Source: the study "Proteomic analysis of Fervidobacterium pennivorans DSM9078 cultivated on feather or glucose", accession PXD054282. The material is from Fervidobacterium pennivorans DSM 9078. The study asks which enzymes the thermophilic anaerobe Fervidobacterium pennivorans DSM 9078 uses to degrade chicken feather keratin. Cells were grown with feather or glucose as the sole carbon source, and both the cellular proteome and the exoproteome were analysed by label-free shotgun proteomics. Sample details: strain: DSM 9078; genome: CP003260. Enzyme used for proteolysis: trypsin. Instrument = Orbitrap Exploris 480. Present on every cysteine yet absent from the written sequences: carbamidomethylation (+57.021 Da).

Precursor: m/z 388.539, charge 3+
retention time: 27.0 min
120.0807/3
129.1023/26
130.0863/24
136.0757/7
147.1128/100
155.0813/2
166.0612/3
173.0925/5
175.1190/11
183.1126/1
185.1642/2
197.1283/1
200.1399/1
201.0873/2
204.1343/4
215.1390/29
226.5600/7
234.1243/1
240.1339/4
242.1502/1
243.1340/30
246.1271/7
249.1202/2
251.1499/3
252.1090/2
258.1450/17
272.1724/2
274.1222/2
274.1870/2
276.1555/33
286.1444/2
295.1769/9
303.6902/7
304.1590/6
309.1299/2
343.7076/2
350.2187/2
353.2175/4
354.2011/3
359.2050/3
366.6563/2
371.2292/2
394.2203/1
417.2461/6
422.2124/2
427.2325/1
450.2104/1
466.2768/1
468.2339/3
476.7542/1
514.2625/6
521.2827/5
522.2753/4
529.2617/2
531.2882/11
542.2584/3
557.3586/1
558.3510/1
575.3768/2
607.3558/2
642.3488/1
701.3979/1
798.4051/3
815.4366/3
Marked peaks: no assignments
ID: unassigned